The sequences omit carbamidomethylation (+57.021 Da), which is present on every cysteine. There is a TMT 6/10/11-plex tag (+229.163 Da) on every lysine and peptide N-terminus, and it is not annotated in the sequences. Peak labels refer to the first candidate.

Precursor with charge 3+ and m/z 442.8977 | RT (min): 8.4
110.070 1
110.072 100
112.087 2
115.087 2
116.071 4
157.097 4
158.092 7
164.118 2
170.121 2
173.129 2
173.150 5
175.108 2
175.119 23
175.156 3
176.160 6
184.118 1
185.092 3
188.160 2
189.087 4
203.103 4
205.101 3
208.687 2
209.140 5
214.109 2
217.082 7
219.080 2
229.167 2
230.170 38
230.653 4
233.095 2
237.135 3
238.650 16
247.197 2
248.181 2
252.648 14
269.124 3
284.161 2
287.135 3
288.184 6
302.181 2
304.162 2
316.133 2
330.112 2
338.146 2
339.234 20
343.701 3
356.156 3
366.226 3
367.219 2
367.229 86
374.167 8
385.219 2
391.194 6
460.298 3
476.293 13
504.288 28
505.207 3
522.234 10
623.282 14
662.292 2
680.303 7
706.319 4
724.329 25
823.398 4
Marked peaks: {"y1+": 175.119, "y2+": 304.162, "y3+": 391.194, "y4+": 522.234, "y5+": 623.282, "y6+": 724.329, "y7+": 823.398, "b1+": 367.229, "b1++": 184.118, "b2+": 504.288, "b2++": 252.648, "b3++": 302.181, "y1-NH3+": 158.092, "y2-NH3+": 287.135, "y3-NH3+": 374.167, "y4-NH3+": 505.207, "y6-H2O+": 706.319, "b4-H2O++": 343.701, "a1+": 339.234, "a2+": 476.293, "internal TT-CO": 175.108, "internal TT-H2O": 185.092, "internal SE-CO": 189.087, "internal TT": 203.103, "internal TM-CO": 205.101, "internal HV-CO": 209.140, "internal SE": 217.082, "internal MS": 219.080, "internal TM": 233.095, "internal HV": 237.135, "immonium H": 110.072, "immonium R-NH3": 112.087, "cleaved tag": 230.170}
Best match: HHVTTMSER
Estimated confidence: confident, 99%
Modifications: only the fixed ones | Error: -0.0 ppm | Bond coverage: 8 of 8 | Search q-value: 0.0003 | Protein's organism: Homo sapiens | Precursor neutral mass: 1325.671 Da | Residues whose order the peaks leave open: none

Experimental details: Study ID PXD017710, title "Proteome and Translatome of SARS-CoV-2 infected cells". The sample was prepared from Homo sapiens. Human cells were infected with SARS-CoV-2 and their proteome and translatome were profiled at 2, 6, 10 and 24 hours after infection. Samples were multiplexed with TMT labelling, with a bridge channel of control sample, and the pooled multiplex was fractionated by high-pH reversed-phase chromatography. Conditions of this sample: run type: fraction series; material: cells; fraction: 8. Digestion: trypsin. The instrument was Q Exactive HF, and the fragmentation method was HCD.